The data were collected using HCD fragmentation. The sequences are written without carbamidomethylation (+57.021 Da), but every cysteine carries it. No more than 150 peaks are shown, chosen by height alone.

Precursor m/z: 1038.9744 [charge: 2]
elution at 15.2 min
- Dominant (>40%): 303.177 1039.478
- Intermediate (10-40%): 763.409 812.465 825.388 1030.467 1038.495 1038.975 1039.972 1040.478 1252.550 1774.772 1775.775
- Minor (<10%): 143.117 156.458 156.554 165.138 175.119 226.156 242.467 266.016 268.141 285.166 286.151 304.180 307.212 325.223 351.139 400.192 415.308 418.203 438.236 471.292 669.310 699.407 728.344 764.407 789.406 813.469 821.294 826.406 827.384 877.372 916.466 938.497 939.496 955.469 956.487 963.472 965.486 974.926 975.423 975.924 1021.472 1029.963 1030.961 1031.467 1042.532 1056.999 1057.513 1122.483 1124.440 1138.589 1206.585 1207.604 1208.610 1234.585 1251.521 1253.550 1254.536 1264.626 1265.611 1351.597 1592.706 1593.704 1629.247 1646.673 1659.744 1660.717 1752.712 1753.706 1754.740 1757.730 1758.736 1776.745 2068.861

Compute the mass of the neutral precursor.
2075.934 Da, obtained as 2 × (m/z − 1.00728).

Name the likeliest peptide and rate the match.
KPVCNQVECHPYFN[+0.9840]QR
Estimated confidence: very strong

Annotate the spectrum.
175.119 y1, 226.156 b2, 285.166 y2-H2O, 286.151 y2-NH3, 303.177 y2, 304.180 y2 isotope, 307.212 b3-H2O, 325.223 b3, 400.192 y3-H2O, 418.203 y3, 728.344 y5, 825.388 y6, 955.469 b8, 974.926 y15 2+, 975.423 y15 2+ isotope, 975.924 y15 2+ 2nd isotope, 1029.963 prec-H2O 2+, 1030.467 prec-NH3 2+, 1030.961 prec-NH3 2+ isotope, 1031.467 prec-NH3 2+ 2nd isotope, 1038.975 prec 2+, 1122.483 y8, 1251.521 y9, 1252.550 b10, 1253.550 b10 isotope, 1592.706 y12, 1593.704 y12 isotope, 1659.744 b13, 1752.712 y13, 1753.706 y13 isotope, 1757.730 b14-NH3, 1758.736 b14-NH3 isotope, 1774.772 b14, 1775.775 b14 isotope

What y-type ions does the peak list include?
y1, y2, y3, y5, y6, y8, y9, y12, y13 and y15.

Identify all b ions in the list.
b2, b3, b8, b10, b13 and b14.

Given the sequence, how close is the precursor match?
Computed m/z 1038.9726, giving +1.8 ppm error.